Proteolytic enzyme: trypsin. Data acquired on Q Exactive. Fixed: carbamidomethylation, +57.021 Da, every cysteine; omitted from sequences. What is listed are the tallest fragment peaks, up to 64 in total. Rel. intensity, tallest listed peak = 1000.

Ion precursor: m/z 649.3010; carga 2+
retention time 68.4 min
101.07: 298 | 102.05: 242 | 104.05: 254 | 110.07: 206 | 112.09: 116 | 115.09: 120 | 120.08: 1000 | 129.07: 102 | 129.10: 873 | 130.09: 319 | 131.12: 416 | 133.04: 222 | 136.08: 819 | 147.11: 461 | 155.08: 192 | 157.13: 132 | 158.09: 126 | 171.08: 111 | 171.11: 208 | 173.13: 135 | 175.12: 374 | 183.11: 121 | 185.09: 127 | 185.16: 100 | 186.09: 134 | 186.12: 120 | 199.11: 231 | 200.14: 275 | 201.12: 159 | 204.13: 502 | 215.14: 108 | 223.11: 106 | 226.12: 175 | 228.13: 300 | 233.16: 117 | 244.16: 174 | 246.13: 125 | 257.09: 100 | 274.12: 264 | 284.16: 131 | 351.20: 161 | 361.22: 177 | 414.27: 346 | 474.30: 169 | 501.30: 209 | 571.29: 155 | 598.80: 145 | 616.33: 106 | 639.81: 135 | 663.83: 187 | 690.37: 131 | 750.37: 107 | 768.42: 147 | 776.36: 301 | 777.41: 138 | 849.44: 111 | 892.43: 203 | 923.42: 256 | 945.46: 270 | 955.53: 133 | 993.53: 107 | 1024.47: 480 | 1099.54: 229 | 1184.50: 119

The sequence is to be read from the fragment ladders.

The 2+ precursor ion, m/z 649.3010, has neutral mass 1296.587 Da.

y ladder, read from the C-terminal end, beginning with water plus a proton (19.018):
y1 147.11: +128.09 = K
y2 204.13: +57.02 = G
y4 414.27: +210.14 = a gap (could be L/I + P, in either order)
y5 501.30: +87.03 = S
y6 616.33: +115.03 = D
y7 776.36: +160.03 = C(+57.02)
y8 923.42: +147.06 = F
y9 1024.47: +101.05 = T
y10 1184.50: +160.03 = C(+57.02)
Mass difference, last y ion to MH+: 113.09 = L/I

Result: LCTFCDS{210.14}GK, incomplete where a mass is shown. I and L are not distinguished.

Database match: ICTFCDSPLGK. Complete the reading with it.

210.14 = PL (calculated 210.137)
Calculated mass 1296.584 Da; observed 1296.587 Da.

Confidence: secure, 99%
Fragment annotation: 120.08 (immonium F), 129.10 (y1-H2O), 204.13 (y2), 1024.47 (y9), 147.11 (y1), 414.27 (y4), 130.09 (y1-NH3), 776.36 (y7), 274.12 (b2), 923.42 (y8), 133.04 (immonium C(cam)), 501.30 (y5), 246.13 (a2), 186.12 (y2-H2O), 1184.50 (y10), 616.33 (y6)